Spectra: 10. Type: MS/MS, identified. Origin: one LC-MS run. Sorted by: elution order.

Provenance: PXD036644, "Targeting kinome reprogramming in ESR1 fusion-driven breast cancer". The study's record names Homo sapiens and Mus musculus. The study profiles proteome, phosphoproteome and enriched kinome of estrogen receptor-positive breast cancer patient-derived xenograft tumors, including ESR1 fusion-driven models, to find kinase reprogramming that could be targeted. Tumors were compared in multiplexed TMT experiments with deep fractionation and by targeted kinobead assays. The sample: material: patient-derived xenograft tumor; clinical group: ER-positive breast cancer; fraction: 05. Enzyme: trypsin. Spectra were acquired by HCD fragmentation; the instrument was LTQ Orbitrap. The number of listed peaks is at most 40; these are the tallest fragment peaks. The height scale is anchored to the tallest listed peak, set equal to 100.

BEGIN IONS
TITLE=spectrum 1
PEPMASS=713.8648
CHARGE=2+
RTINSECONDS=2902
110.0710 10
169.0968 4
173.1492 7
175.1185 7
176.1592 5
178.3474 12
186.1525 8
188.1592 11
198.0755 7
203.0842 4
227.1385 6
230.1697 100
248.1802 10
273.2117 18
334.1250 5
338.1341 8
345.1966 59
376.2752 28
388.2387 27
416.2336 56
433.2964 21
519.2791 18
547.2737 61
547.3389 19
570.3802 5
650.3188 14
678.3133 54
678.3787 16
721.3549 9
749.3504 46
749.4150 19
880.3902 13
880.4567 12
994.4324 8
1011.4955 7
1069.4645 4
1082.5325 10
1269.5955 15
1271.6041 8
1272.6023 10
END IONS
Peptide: [TMT6plex]-DAMMAMNGK[TMT6plex]
Estimated confidence: very strong
Modifications: a TMT 6/10/11-plex tag on the N-terminus and a TMT 6/10/11-plex tag on K9
Elemental formula: C53[13C]8H105N13[15N]2O17S3
Precursor error: -2.4 ppm
Intensity explained: 80%
Bond coverage: 8 of 8
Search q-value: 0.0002
Labelled peaks: {"203.0842": "int AM", "230.1697": "tag ion", "334.1250": "int AMM", "345.1966": "b1", "376.2752": "y1", "388.2387": "a2", "416.2336": "b2", "433.2964": "y2", "519.2791": "a3", "547.2737": "b3", "547.3389": "y3", "650.3188": "a4", "678.3133": "b4", "678.3787": "y4", "721.3549": "a5", "749.3504": "b5", "749.4150": "y5", "880.3902": "b6", "880.4567": "y6", "994.4324": "b7", "1011.4955": "y7", "1082.5325": "y8"}

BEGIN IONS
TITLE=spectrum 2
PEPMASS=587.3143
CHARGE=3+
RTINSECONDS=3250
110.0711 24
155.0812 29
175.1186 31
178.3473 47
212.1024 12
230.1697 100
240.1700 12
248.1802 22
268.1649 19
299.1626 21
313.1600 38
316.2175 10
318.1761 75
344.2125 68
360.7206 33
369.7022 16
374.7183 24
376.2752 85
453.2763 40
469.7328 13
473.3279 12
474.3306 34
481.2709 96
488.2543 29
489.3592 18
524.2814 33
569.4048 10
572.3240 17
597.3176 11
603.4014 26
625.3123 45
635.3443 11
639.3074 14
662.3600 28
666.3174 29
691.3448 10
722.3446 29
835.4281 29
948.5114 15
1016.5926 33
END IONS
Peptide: [TMT6plex]-NHPGLLLM[Oxidation]DTTFR
Estimated confidence: very strong
Modifications: a TMT 6/10/11-plex tag on the N-terminus and oxidation on M8
Elemental formula: C75[13C]4H127N20[15N]O22S
Precursor error: -4.5 ppm
Intensity explained: 49%
Bond coverage: 7 of 12
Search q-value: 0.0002
Species: Homo sapiens
Labelled peaks: {"110.0711": "imm. H", "175.1186": "y1", "230.1697": "tag ion", "268.1649": "int PGL", "316.2175": "a1", "318.1761": "b4^2+", "344.2125": "b1", "374.7183": "b5^2+", "453.2763": "a2", "481.2709": "b2", "524.2814": "y4", "635.3443": "b4", "639.3074": "y5", "722.3446": "y6-CH4SO", "835.4281": "y7-CH4SO", "948.5114": "y8-CH4SO"}

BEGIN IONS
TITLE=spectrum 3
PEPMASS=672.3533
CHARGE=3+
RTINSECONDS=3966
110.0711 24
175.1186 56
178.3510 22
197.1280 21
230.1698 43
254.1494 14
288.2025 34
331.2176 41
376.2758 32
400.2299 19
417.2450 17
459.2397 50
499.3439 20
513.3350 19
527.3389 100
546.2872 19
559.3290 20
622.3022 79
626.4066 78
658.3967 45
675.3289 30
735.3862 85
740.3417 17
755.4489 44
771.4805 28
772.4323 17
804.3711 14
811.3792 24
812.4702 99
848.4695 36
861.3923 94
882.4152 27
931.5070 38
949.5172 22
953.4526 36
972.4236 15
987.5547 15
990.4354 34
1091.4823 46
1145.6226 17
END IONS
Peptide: [TMT6plex]-NDYLLTLAAANAHQDR
Estimated confidence: very strong
Modifications: a TMT 6/10/11-plex tag on the N-terminus
Elemental formula: C84[13C]4H140N25[15N]O28
Precursor error: -2.7 ppm
Intensity explained: 36%
Bond coverage: 10 of 15
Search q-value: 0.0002
Labelled peaks: {"110.0711": "imm. H", "175.1186": "y1", "230.1698": "tag ion", "459.2397": "b2", "622.3022": "b3", "735.3862": "b4", "740.3417": "y6", "811.3792": "y7", "848.4695": "b5", "882.4152": "y8", "931.5070": "b6-H2O", "949.5172": "b6", "953.4526": "y9"}

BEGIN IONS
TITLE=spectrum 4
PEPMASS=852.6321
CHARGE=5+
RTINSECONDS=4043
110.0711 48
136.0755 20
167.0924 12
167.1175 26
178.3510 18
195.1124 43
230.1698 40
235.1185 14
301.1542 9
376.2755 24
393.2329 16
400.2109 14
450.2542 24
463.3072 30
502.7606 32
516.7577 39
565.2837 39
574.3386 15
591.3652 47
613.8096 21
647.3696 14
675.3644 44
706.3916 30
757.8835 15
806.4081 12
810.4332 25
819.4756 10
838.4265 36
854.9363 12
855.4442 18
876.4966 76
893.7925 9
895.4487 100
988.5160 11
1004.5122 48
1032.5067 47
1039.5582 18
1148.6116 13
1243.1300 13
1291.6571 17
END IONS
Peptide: [TMT6plex]-YGPQYGHPPPPPPPPEYGPHADSPVLM[Oxidation]VYGLDQSK[TMT6plex]
Estimated confidence: strong
Modifications: a TMT 6/10/11-plex tag on the N-terminus, oxidation on M27 and a TMT 6/10/11-plex tag on K35
Elemental formula: C192[13C]8H290N44[15N]2O55S
Precursor error: +0.0 ppm
Intensity explained: 81%
Bond coverage: 15 of 34
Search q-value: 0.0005
Species: Homo sapiens
Labelled peaks: {"110.0711": "imm. H", "136.0755": "imm. Y", "167.1175": "int PP-CO", "195.1124": "int PP", "230.1698": "tag ion", "235.1185": "int HP", "376.2755": "y1", "393.2329": "b1", "450.2542": "b2", "463.3072": "y2", "516.7577": "b7^2+", "565.2837": "b8^2+", "574.3386": "y3-NH3", "591.3652": "y3", "613.8096": "b9^2+", "647.3696": "a4", "675.3644": "b4", "706.3916": "y4", "810.4332": "a5", "819.4756": "y5", "838.4265": "b5", "876.4966": "y6", "895.4487": "b6", "1004.5122": "a7", "1032.5067": "b7", "1039.5582": "y7"}

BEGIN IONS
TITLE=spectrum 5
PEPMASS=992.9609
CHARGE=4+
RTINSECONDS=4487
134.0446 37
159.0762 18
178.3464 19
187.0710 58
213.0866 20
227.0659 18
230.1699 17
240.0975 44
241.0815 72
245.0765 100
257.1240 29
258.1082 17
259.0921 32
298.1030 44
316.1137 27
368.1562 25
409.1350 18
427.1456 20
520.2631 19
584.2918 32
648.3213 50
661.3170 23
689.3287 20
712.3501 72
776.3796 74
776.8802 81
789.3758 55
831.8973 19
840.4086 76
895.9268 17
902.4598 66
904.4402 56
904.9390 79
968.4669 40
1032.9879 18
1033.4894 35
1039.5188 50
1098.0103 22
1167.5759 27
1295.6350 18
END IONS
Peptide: [TMT6plex]-AAC[Carbamidomethyl]EQLHQQQQQQQEETAAATLLLQGEEEGEED
Estimated confidence: strong
Modifications: a TMT 6/10/11-plex tag on the N-terminus and carbamidomethylation on C3
Elemental formula: C159[13C]4H259N46[15N]O66S
Precursor error: -0.9 ppm
Intensity explained: 90%
Bond coverage: 13 of 32
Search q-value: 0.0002
Species: Homo sapiens
Labelled peaks: {"134.0446": "y1", "159.0762": "int GE-CO", "187.0710": "int GE", "230.1699": "tag ion", "240.0975": "int EQ-H2O", "241.0815": "int EE-H2O", "245.0765": "y2-H2O", "257.1240": "int QQ", "258.1082": "int EQ", "259.0921": "int EE", "298.1030": "int GEE-H2O", "316.1137": "int GEE", "520.2631": "b7^2+", "584.2918": "b8^2+", "648.3213": "b9^2+", "661.3170": "b4", "712.3501": "b10^2+", "776.3796": "b11^2+", "776.8802": "b11^2+ isotope", "789.3758": "b5", "831.8973": "b12-NH3^2+", "840.4086": "b12^2+", "895.9268": "b13-NH3^2+", "902.4598": "b6", "904.4402": "b13^2+", "904.9390": "b13^2+ isotope", "968.4669": "b14^2+", "1032.9879": "b15^2+", "1033.4894": "b15^2+ isotope", "1039.5188": "b7", "1167.5759": "b8", "1295.6350": "b9"}

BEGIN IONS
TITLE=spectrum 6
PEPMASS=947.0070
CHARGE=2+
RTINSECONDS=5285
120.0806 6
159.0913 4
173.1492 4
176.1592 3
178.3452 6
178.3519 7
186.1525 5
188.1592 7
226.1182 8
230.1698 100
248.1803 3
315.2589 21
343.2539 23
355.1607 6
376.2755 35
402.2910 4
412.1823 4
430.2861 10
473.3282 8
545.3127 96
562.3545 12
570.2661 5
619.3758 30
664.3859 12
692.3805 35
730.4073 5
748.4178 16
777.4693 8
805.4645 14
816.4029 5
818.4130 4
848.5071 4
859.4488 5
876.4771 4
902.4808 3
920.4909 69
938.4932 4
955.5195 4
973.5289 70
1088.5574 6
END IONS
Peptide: [TMT6plex]-LSDFIDPQEGWK[TMT6plex]
Estimated confidence: very strong
Modifications: a TMT 6/10/11-plex tag on the N-terminus and a TMT 6/10/11-plex tag on K12
Elemental formula: C82[13C]8H135N17[15N]2O25
Precursor error: -4.8 ppm
Intensity explained: 91%
Bond coverage: 11 of 11
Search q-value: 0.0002
Labelled peaks: {"120.0806": "imm. F", "159.0913": "imm. W", "226.1182": "int PQ", "230.1698": "tag ion", "315.2589": "a1", "343.2539": "b1", "355.1607": "int PQE", "376.2755": "y1", "402.2910": "a2", "412.1823": "int PQEG", "430.2861": "b2", "545.3127": "b3", "562.3545": "y2", "619.3758": "y3", "664.3859": "a4", "692.3805": "b4", "730.4073": "y4-H2O", "748.4178": "y4", "777.4693": "a5", "805.4645": "b5", "859.4488": "y5-NH3", "876.4771": "y5", "902.4808": "b6-H2O", "920.4909": "b6", "938.4932": "p-NH3^2+", "955.5195": "y6-H2O", "973.5289": "y6", "1088.5574": "y7"}

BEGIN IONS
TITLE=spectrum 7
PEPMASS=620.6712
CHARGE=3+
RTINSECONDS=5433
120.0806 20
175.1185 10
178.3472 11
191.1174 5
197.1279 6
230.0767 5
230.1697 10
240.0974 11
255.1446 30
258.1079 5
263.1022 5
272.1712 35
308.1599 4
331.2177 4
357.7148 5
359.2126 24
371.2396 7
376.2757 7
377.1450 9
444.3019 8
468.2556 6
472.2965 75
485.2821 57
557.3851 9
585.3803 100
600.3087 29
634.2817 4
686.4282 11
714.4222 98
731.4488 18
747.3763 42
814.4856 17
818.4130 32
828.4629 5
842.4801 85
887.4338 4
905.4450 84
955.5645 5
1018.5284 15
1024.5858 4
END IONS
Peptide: [TMT6plex]-ELLEQISAFDNVPR
Estimated confidence: very strong
Modifications: a TMT 6/10/11-plex tag on the N-terminus
Elemental formula: C80[13C]4H135N20[15N]O26
Precursor error: -4.0 ppm
Intensity explained: 94%
Bond coverage: 13 of 13
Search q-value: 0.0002
Species: Homo sapiens
Labelled peaks: {"120.0806": "imm. F", "175.1185": "y1", "197.1279": "int VP", "230.0767": "int DN", "230.1697": "tag ion", "240.0974": "int EQ-H2O", "255.1446": "y2-NH3", "258.1079": "int EQ", "263.1022": "int FD", "272.1712": "y2", "331.2177": "a1", "359.2126": "b1", "371.2396": "y3", "377.1450": "int FDN", "444.3019": "a2", "468.2556": "y4-NH3", "472.2965": "b2", "485.2821": "y4", "557.3851": "a3", "585.3803": "b3", "600.3087": "y5", "686.4282": "a4", "714.4222": "b4", "747.3763": "y6", "814.4856": "a5", "818.4130": "y7", "842.4801": "b5", "887.4338": "y8-H2O", "905.4450": "y8", "955.5645": "b6", "1018.5284": "y9", "1024.5858": "b7-H2O"}

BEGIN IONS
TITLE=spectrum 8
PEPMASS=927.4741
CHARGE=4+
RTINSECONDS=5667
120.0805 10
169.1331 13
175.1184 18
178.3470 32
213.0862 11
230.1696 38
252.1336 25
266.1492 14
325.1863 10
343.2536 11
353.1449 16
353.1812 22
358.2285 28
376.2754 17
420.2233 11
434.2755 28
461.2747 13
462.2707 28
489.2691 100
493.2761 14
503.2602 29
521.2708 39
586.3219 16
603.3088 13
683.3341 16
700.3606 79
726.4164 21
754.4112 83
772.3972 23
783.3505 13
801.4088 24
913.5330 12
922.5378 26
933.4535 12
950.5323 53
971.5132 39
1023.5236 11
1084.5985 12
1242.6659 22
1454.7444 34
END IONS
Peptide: [TMT6plex]-GAMPPAPVPPGTPAPPGPATMMPDGTLGLTPPTTER
Estimated confidence: strong
Modifications: a TMT 6/10/11-plex tag on the N-terminus
Elemental formula: C161[13C]4H265N40[15N]O49S3
Precursor error: -2.7 ppm
Intensity explained: 76%
Bond coverage: 13 of 35
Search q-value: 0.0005
Species: Mus musculus
Labelled peaks: {"175.1184": "y1", "213.0862": "int PD", "230.1696": "tag ion", "252.1336": "int PPG", "266.1492": "int PPA", "353.1812": "int PPGT", "358.2285": "b2", "420.2233": "int PAPPG", "461.2747": "a3", "462.2707": "int PPAPV", "489.2691": "b3", "521.2708": "int PPGTPA", "586.3219": "b4", "603.3088": "y5", "683.3341": "y6-NH3", "700.3606": "y6", "726.4164": "a6", "754.4112": "b6", "801.4088": "y7", "922.5378": "a8", "950.5323": "b8", "971.5132": "y9", "1084.5985": "y10", "1242.6659": "y12", "1454.7444": "y14"}

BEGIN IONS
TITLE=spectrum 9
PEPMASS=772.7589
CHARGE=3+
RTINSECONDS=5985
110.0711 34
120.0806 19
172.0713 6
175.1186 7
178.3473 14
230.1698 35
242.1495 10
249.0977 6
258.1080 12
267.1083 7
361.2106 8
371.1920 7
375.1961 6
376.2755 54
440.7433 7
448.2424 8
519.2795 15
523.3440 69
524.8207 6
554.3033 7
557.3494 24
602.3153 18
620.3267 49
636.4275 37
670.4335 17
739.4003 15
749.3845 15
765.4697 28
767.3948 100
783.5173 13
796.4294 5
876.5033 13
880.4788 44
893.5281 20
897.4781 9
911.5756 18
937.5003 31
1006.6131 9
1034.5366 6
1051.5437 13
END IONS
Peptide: [TMT6plex]-MSATFIGNSTAIQELFK[TMT6plex]
Estimated confidence: strong
Modifications: a TMT 6/10/11-plex tag on the N-terminus and a TMT 6/10/11-plex tag on K17
Elemental formula: C99[13C]8H172N22[15N]2O30S
Precursor error: -2.3 ppm
Intensity explained: 77%
Bond coverage: 14 of 16
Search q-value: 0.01
Labelled peaks: {"120.0806": "imm. F", "172.0713": "int GN", "230.1698": "tag ion", "242.1495": "int IQ", "258.1080": "int QE", "361.2106": "b1", "371.1920": "int IQE", "376.2755": "y1", "448.2424": "b2", "519.2795": "b3", "523.3440": "y2", "602.3153": "b4-H2O", "620.3267": "b4", "636.4275": "y3", "739.4003": "a5", "749.3845": "b5-H2O", "765.4697": "y4", "767.3948": "b5", "876.5033": "y5-NH3", "880.4788": "b6", "893.5281": "y5", "937.5003": "b7", "1006.6131": "y6", "1051.5437": "b8"}

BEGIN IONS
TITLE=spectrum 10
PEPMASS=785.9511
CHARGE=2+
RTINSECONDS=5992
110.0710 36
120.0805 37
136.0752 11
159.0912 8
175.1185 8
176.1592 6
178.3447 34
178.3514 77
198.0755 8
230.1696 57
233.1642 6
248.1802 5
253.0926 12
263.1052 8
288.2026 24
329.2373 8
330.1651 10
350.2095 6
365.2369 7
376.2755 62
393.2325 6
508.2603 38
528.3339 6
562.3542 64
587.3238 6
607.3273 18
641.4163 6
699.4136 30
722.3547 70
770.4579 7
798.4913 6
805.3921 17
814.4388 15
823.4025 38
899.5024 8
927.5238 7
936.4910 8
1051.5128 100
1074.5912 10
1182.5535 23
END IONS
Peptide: [TMT6plex]-VQALEEVLGDLR
Estimated confidence: strong
Modifications: a TMT 6/10/11-plex tag on the N-terminus
Elemental formula: C66[13C]4H120N17[15N]O22
Precursor error: -3.3 ppm
Intensity explained: 14%
Bond coverage: 7 of 11
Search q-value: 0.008
Species: Homo sapiens
Labelled peaks: {"175.1185": "y1", "230.1696": "tag ion", "288.2026": "y2", "329.2373": "b1", "528.3339": "b3", "641.4163": "b4", "770.4579": "b5", "899.5024": "b6"}
Probable second peptide in the scan: [TMT6plex]-YDVDTLDMVFLDHWK[TMT6plex], 3+, precursor 785.74. Ions: y1 376.2755, b2 508.2603, y2 562.3542, b3 607.3273, y3 699.4136, b4 722.3547, y4 814.4388, b5 823.4025, y5 927.5238, b6 936.4910, b7 1051.5128, y6 1074.5912, b8 1182.5535